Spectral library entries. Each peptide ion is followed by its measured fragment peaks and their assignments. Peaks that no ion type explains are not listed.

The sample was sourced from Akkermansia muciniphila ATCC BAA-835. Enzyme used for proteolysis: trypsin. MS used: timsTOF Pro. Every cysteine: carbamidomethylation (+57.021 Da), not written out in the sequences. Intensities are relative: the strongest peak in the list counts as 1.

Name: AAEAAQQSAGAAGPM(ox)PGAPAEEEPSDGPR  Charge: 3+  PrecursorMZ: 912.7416
302.115/0.04 "int. GPM(ox)"
314.656/0.10 "y(6)²⁺"
329.190/0.07 "y(3)"
394.208/0.03 "int. PGAPA"
414.194/0.06 "b(5)"
542.254/0.13 "b(6)"
627.784/0.12 "y(12)²⁺"
628.305/0.11 "y(6)"
656.293/0.04 "y(13)²⁺"
670.312/0.27 "b(7)"
757.345/0.20 "b(8)"
810.373/0.05 "b(9)-H2O"
828.378/0.12 "b(9)"
890.878/0.11 "y(18)²⁺"
907.070/0.09 "p-NH3³⁺"
946.406/0.04 "y(20)-NH3²⁺"
956.430/0.09 "b(11)"
1009.481/0.04 "b(12)-H2O"
1027.473/0.09 "b(12)"
1162.018/0.09 "y(24)²⁺"
1183.517/0.76 "y(11)"
1328.575/0.18 "b(15)"
1408.627/0.76 "y(14)"
1553.684/0.54 "b(18)"
1652.713/0.24 "y(16)"
1709.747/0.41 "y(17)"
2066.906/0.16 "y(22)"
2194.959/0.09 "y(23)"
2736.198/1.00 "p"
How sure: very high, 99%

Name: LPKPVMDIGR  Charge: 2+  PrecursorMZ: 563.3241
211.148/0.02 "b(2)"
226.155/0.10 "int. PK"
339.237/0.05 "b(3)"
345.224/0.03 "y(3)"
391.218/0.01 "b(7)²⁺"
449.246/0.02 "y(8)-H2O²⁺"
449.742/0.02 "y(8)-NH3²⁺"
460.246/0.01 "y(4)"
554.322/0.04 "p-H2O²⁺"
591.283/0.02 "y(5)"
690.354/0.04 "y(6)"
781.428/0.02 "b(7)"
787.410/0.76 "y(7)"
915.504/0.29 "y(8)"
1012.560/0.16 "y(9)"
1125.642/1.00 "p"
How sure: very high, 99%

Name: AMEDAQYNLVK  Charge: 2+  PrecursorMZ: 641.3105
203.086/0.03 "b(2)"
245.075/0.04 "int. ED"
261.090/0.05 "int. ME"
278.113/0.04 "int. YN"
298.100/0.06 "int. EDA-H2O"
315.127/0.07 "int. DAQ"
316.113/0.05 "int. EDA"
332.126/0.17 "b(3)"
359.264/0.08 "y(3)"
376.117/0.13 "int. MED"
391.196/0.05 "int. YNL"
429.142/0.03 "b(4)-H2O"
444.169/0.05 "int. EDAQ"
447.152/0.26 "b(4)"
456.279/0.03 "y(4)-NH3"
473.306/0.31 "y(4)"
490.194/0.07 "a(5)"
490.263/0.05 "int. YNLV"
518.190/0.14 "b(5)"
519.254/0.05 "int. QYNL"
540.270/0.13 "y(9)²⁺"
596.784/0.08 "y(10)-H2O²⁺"
636.368/0.84 "y(5)"
646.246/0.13 "b(6)"
747.398/0.17 "y(6)-NH3"
764.426/0.64 "y(6)"
781.312/0.04 "a(7)"
809.308/0.06 "b(7)"
818.437/0.07 "y(7)-NH3"
835.463/0.72 "y(7)"
923.346/0.05 "b(8)"
933.462/0.06 "y(8)-NH3"
950.489/1.00 "y(8)"
1036.436/0.07 "b(9)"
1061.514/0.39 "y(9)-H2O"
1079.533/1.00 "y(9)"
1192.555/0.15 "y(10)-H2O"
1210.570/0.51 "y(10)"
1281.606/0.30 "p"
How sure: very high, 99%